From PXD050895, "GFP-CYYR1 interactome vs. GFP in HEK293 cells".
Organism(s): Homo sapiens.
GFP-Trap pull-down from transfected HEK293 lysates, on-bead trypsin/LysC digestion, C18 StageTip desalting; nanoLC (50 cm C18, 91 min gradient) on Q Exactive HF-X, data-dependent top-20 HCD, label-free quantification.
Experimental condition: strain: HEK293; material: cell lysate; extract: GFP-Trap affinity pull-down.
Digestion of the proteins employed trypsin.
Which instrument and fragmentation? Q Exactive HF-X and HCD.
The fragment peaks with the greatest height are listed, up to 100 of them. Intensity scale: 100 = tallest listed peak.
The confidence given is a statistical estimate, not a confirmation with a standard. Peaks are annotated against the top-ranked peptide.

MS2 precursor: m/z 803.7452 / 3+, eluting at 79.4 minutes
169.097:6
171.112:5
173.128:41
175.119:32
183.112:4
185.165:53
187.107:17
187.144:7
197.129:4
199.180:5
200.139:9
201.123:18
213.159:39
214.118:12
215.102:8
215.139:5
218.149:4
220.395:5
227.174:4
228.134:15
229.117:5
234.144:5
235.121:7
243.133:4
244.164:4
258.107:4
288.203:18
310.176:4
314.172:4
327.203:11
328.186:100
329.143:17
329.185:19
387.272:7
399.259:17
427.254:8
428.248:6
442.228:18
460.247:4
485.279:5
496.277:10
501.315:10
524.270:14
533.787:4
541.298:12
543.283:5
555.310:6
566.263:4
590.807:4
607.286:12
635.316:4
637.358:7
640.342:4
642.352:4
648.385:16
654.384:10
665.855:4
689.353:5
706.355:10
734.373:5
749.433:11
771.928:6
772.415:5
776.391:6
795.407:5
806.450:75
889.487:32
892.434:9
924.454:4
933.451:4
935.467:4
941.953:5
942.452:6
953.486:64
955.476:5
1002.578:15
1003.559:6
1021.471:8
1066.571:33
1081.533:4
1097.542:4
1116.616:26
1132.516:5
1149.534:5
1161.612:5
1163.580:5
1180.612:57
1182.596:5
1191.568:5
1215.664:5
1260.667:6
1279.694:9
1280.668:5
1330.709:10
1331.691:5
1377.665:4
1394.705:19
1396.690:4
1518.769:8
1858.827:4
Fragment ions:
173.13: a2
329.19: b3
201.12: b2
607.29: y5
706.36: y6
200.14: y2-H2O
892.43: y7
1021.47: y8
942.45: y16++ M+1
428.25: b4
1149.53: y9
1132.52: y9-NH3
1161.61: b11
941.95: y16++
460.25: y4
642.35: y6-CH4SO
566.26: y9-H2O++
183.11: b2-H2O
218.15: y2
933.45: y16-NH3++
What it could be:
1. TVQVVPHITDAVQEWVM(+15.99)NQAK	0.90
Modifications: oxidation on M17
Formula: C106H169N29O33S
Calculated monoisotopic mass: 2408.2158 Da
Backbone bonds with an ion: 12 of 20
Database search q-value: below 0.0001
From protein: CTP synthase 2 (CTPS2, Q9NRF8)
Precursor neutral mass: 2408.214 Da
Apparently also in the isolation window: VLDVNLM(+15.99)GTFNVIR/2 at m/z 803.93, with y1 175.12, b2 213.16, y2 288.20, b3 328.19, y3 387.27, b4 427.25, y4 501.32, b5 541.30, y5 648.39, b6 654.38, y6 749.43, y7 806.45, y8 953.49, y9 1066.57, y10 1180.61, y12 1394.71